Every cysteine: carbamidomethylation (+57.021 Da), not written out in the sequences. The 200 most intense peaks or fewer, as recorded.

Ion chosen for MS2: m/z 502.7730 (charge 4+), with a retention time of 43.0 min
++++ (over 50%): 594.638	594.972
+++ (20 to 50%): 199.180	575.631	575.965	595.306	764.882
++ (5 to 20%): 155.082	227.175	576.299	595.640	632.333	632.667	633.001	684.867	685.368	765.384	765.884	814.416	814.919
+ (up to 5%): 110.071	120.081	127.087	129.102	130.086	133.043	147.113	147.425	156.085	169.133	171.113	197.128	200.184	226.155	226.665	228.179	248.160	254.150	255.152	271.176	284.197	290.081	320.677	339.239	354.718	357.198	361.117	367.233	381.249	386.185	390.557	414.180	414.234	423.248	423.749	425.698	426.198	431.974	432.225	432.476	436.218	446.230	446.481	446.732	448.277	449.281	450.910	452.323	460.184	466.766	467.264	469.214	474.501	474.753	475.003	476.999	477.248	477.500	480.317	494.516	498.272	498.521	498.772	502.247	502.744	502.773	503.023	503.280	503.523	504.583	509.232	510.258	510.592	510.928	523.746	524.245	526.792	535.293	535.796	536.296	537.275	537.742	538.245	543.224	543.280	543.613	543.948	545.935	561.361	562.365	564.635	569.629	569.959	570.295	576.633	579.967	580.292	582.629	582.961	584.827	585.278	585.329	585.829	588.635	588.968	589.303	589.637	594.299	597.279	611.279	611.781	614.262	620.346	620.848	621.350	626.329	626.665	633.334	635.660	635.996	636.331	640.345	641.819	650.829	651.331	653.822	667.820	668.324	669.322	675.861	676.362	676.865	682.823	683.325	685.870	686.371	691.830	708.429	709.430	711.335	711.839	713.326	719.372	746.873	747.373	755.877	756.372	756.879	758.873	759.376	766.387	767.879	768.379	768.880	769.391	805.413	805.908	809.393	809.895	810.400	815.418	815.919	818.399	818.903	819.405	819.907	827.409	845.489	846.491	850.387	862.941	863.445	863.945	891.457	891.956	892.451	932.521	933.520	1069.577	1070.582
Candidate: LLGPVCEAVHSHFLSLTK
Probability correct: 99%
Molecular formula: C91H146N24O25S | Precursor mass error: +0.9 ppm | Bond coverage: 16 of 17 | Precursor neutral mass: 2007.063 Da | Residues the ladder does not order: S15-L16
Peak assignments: 110.071 imm H; 120.081 imm F; 127.087 internal GP-28; 129.102 y1-18; 130.086 y1-17; 133.043 imm C(cam); 147.113 y1; 155.082 internal GP; 156.085 internal GP isotope; 169.133 internal PV-28; 171.113 internal LG; 197.128 internal PV; 199.180 a2; 200.184 a2 isotope; 227.175 b2; 228.179 b2 isotope; 248.160 y2; 254.150 internal GPV; 255.152 internal GPV isotope; 284.197 b3; 290.081 internal CE; 354.718 y6^2+; 357.198 y9^3+; 361.117 internal CEA; 367.233 internal LGPV; 381.249 b4; 414.180 internal GPVC; 423.248 y7^2+; 423.749 y7^2+ isotope; 431.974 y15^4+; 432.225 y15^4+ isotope; 432.476 y15^4+ 2nd isotope; 446.230 y16^4+; 446.481 y16^4+ isotope; 446.732 y16^4+ 2nd isotope; 448.277 y4; 449.281 y4 isotope; 452.323 a5; 460.184 internal VCEA; 466.766 y8^2+; 467.264 y8^2+ isotope; 474.501 y17^4+; 474.753 y17^4+ isotope; 475.003 y17^4+ 2nd isotope; 480.317 b5; 498.272 parent-18^4+; 498.521 parent-17^4+; 498.772 parent-17^4+ isotope; 502.773 parent^4+; 503.023 parent^4+ isotope; 510.258 y13^3+; 510.592 y13^3+ isotope; 510.928 y13^3+ 2nd isotope; 535.293 y9^2+; 535.796 y9^2+ isotope; 536.296 y9^2+ 2nd isotope; 543.280 y14^3+; 543.613 y14^3+ isotope; 543.948 y14^3+ 2nd isotope; 561.361 y5; 562.365 y5 isotope; 575.631 y15^3+; 575.965 y15^3+ isotope; 576.299 y15^3+ 2nd isotope; 576.633 y15^3+ 3rd isotope; 584.827 y10^2+; 585.329 y10^2+ isotope; 585.829 y10^2+ 2nd isotope; 594.638 y16^3+; 594.972 y16^3+ isotope; 595.306 y16^3+ 2nd isotope; 595.640 y16^3+ 3rd isotope; 620.346 y11^2+; 620.848 y11^2+ isotope; 621.350 y11^2+ 2nd isotope; 632.333 y17^3+; 632.667 y17^3+ isotope; 633.001 y17^3+ 2nd isotope; 633.334 y17^3+ 3rd isotope; 640.345 b6; 641.819 b12-18^2+; 650.829 b12^2+; 651.331 b12^2+ isotope; 675.861 y12-18^2+; 676.362 y12-18^2+ isotope; 676.865 y12-18^2+ 2nd isotope; 684.867 y12^2+; 685.368 y12^2+ isotope; 685.870 y12^2+ 2nd isotope; 686.371 y12^2+ 3rd isotope; 708.429 y6; 709.430 y6 isotope; 755.877 y13-18^2+; 764.882 y13^2+; 765.384 y13^2+ isotope; 765.884 y13^2+ 2nd isotope; 766.387 y13^2+ 3rd isotope; 805.413 y14-18^2+; 805.908 y14-18^2+ isotope; 814.416 y14^2+; 814.919 y14^2+ isotope; 815.418 y14^2+ 2nd isotope; 815.919 y14^2+ 3rd isotope; 845.489 y7; 846.491 y7 isotope; 862.941 y15^2+; 863.445 y15^2+ isotope; 863.945 y15^2+ 2nd isotope; 891.457 y16^2+; 891.956 y16^2+ isotope; 892.451 y16^2+ 2nd isotope; 932.521 y8; 933.520 y8 isotope; 1069.577 y9; 1070.582 y9 isotope

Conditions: Conditions of this sample: run type: standard. How were the ions fragmented? By HCD. Origin: chemical peptide synthesis.